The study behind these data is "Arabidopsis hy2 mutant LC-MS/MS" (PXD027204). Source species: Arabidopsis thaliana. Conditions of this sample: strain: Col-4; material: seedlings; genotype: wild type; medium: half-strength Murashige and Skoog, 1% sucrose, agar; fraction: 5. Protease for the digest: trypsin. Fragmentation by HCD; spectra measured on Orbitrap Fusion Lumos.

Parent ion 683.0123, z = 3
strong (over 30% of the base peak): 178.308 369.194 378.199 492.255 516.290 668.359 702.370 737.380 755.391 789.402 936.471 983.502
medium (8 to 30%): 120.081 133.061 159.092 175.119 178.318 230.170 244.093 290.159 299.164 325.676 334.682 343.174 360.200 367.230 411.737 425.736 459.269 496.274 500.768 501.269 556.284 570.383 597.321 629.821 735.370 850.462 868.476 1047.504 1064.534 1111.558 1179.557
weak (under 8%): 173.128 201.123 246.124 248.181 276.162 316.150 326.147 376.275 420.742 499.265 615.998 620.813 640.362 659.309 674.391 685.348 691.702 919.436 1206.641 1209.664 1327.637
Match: [+229.1629]-HETASIDQFSWGVANR [99%]
Modifications: a TMT 6/10/11-plex tag on the N-terminus | Calculated mass: 2046.0122 Da | Precursor mass error: +1.4 ppm | Intensity explained: 82% | Bond coverage: 14 of 15 | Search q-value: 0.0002 | Measured neutral mass: 2046.015 Da | Residues the ladder does not order: A14-N15
Annotated peaks:
y1 175.119
y3 360.200
y4 459.269
y5 516.290
y6 702.370
y7 789.402
y8 936.471
y9 1064.534
y10 1179.557
b1 367.230
b2 496.274
b3 597.321
b3^2+ 299.164
b4 668.359
b4^2+ 334.682
b5 755.391
b5^2+ 378.199
b6 868.476
b7 983.502
b7^2+ 492.255
b8 1111.558
b8^2+ 556.284
b9^2+ 629.821
y3-17 343.174
y5-17 499.265
y6-17 685.348
y9-17 1047.504
b3-18^2+ 290.159
b4-18^2+ 325.676
b5-18 737.380
b5-18^2+ 369.194
b6-18 850.462
b6-18^2+ 425.736
b9-18^2+ 620.813
a4 640.362
internal SI-28 173.128
internal SI 201.123
internal DQ 244.093
internal SID 316.150
imm. F 120.081
imm. W 159.092
cleaved tag 230.170